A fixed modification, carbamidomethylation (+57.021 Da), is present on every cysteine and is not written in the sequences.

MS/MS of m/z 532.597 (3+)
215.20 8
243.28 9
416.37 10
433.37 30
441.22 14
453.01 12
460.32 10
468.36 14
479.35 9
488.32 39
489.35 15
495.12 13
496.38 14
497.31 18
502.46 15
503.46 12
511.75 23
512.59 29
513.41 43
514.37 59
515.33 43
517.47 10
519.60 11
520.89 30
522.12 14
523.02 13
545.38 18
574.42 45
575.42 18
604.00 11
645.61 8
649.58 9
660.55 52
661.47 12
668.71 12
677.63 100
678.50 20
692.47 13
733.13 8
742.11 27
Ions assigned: 677.63 y10²⁺, 742.11 y11²⁺, 545.38 y4, 495.12 y11³⁺, 692.47 y5, 453.01 b7²⁺, 604.00 y9²⁺, 517.47 b8-H2O²⁺, 416.37 y3, 243.28 b2, 215.20 a2, 733.13 y11-H2O²⁺, 645.61 b10-H2O²⁺
Call: LEM[Oxidation]EKQEFEQLR - 99%
Elemental formula: C68H110N18O24S | Intensity explained: 28% | Backbone bonds with an ion: 6 of 11 | From protein: Nexilin (NEXN, Q0ZGT2) | Observed mass: 1594.769 Da

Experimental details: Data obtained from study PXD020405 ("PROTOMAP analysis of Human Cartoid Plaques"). The analysed material came from Homo sapiens. Sample details: material: carotid atherosclerotic plaque tissue; clinical group: carotid atherosclerosis; method: SDS-PAGE in-gel tryptic digest, label-free LC-MS/MS; fraction: gel band 6. Protease: trypsin. The data were collected using CID fragmentation. MS2 resolution: low (0.5 m/z tolerance).